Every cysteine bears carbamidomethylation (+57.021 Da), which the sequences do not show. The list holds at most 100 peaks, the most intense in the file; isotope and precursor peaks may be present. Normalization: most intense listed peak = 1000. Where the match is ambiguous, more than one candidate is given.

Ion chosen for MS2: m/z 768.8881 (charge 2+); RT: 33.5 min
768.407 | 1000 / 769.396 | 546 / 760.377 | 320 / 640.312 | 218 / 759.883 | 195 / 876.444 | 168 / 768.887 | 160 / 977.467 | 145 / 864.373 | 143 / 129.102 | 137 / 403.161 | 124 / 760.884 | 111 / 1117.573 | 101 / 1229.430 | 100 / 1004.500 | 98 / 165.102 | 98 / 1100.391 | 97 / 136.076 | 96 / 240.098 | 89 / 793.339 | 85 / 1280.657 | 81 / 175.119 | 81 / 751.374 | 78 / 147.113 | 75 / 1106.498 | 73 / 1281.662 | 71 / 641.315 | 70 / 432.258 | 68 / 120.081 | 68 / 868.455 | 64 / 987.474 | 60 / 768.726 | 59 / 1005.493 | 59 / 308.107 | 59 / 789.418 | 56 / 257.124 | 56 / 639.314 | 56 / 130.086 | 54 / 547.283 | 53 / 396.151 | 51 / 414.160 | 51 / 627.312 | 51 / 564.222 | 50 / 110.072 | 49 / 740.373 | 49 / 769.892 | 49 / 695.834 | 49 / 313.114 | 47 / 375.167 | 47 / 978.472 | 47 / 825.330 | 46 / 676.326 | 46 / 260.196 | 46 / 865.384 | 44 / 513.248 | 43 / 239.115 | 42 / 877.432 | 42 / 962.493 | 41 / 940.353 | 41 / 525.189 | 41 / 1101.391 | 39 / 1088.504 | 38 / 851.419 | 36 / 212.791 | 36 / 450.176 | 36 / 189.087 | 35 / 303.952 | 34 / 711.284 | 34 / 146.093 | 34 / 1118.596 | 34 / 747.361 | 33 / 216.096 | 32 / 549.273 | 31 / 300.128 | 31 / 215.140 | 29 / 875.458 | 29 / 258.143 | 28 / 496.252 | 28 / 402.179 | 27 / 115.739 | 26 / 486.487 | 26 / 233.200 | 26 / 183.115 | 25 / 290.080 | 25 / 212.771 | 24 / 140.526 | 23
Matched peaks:
y1 +K 147.11
y3 +RE 432.26
y4 +D 547.28
y5 +E 676.33
y6 +I 789.42
y7 +S 876.44
y8 +Q 1004.50
y9 +L 1117.57
y10 +Y 1280.66
b2 +QQ 257.12
b11++ 695.83
y1-H2O 129.10
y1-NH3 130.09
y2-H2O 258.14
y8-NH3 987.47
b2-H2O 239.12
b2-NH3 240.10
b3-H2O 402.18
b3-NH3 403.16
precursor-H2O++ 759.88
precursor-NH3++ 760.38
precursor++ 768.89
int. QS 216.10
imm. Y 136.08
precursor-NH3++ 13C 760.88
y10 13C 1281.66
Possible peptides:
1) QQYLQSIEDREK (0.99)
Mods: none
Molecular formula: C65H105N19O24
Calculated mass: 1535.7580 Da
Error: +2.4 ppm
Intensity explained: 34%
Cleavages seen: 9 of 11
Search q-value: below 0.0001
Organism: Mus musculus
Further peaks fit a co-eluting peptide: FCECDNFNCDR, charge 2, m/z 768.77; its peaks: y1 175.12, b2 308.11, y3 450.18, y4 564.22, y5 711.28, y6 825.33, y7 940.35, y8 1100.39, y9 1229.43

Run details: Biological source: Mus musculus. Proteolysis was carried out with trypsin. The instrument was Q Exactive HF, and the fragmentation method was HCD.